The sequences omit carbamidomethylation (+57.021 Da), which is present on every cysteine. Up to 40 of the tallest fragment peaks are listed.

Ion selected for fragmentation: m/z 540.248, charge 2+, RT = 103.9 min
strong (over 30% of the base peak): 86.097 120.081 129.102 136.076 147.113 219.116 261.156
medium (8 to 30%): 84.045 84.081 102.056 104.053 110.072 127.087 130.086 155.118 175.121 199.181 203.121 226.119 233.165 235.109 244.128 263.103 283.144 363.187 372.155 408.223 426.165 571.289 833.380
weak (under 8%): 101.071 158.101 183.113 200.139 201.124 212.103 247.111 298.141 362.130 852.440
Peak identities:
- y1 +K, 147.113
- y2 +N, 261.156
- y3 +F, 408.223
- y4 +Y, 571.289
- y6 +DF, 833.380
- b2 +M[Oxidation]V, 247.111
- y1-18, 129.102
- y1-17, 130.086
- y2-17, 244.128
- b2-64, 183.113
- b3-64, 298.141
- a2, 219.116
- int DF-28, 235.109
- int DF, 263.103
- int DFY, 426.165
- imm K-17, 84.081
- imm M, 104.053
- imm F, 120.081
- imm Y, 136.076
Top candidate: M[Oxidation]VDFYFNK (almost certain)
Cleavages seen: 5 of 7
Protein's organism: Caenorhabditis elegans

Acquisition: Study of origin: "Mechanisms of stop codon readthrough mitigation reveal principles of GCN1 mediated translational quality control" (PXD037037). The study's record names Caenorhabditis elegans and Homo sapiens. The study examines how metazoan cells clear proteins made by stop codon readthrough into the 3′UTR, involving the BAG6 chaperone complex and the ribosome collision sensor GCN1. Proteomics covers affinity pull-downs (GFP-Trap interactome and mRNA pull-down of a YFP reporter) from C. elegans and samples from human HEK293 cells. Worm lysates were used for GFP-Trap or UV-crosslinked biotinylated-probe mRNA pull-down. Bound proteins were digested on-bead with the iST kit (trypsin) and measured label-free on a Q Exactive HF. Protease for the digest: trypsin. These are HCD spectra acquired on Q Exactive HF.